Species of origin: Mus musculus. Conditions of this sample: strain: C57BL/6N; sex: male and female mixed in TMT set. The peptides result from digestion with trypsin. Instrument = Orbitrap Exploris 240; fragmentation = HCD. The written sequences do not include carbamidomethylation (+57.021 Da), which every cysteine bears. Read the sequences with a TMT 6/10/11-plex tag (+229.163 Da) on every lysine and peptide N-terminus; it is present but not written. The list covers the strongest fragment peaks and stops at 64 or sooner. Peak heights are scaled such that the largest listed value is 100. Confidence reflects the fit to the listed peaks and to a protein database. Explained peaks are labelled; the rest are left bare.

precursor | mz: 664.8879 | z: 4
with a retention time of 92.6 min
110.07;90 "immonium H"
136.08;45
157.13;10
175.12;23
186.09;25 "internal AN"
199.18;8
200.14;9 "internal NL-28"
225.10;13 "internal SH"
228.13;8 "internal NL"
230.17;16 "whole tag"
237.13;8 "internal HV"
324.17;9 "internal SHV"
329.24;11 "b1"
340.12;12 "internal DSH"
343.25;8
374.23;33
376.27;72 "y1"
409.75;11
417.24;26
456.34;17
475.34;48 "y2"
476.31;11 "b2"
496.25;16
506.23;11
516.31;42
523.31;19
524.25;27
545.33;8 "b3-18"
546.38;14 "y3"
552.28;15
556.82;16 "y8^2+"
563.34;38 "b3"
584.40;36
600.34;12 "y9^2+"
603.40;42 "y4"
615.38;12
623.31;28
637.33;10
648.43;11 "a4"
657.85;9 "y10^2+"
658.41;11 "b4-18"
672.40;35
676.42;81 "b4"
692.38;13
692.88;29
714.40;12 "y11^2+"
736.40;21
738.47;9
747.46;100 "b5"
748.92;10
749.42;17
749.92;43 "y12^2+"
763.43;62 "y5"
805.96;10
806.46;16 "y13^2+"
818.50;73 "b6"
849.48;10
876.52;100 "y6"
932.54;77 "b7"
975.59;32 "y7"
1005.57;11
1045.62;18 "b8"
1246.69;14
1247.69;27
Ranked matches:
  VFSLAANLIAIDSHVLCGAVK (prob. 99%)
Mods: only the fixed ones
Molecular formula: C115[13C]8H204N28[15N]2O32S
Monoisotopic mass: 2655.5188 Da
Error: +1.4 ppm
Share of listed intensity explained: 65%
Bond coverage: 20 of 20
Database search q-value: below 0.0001
Order not fixed by the main ion series: none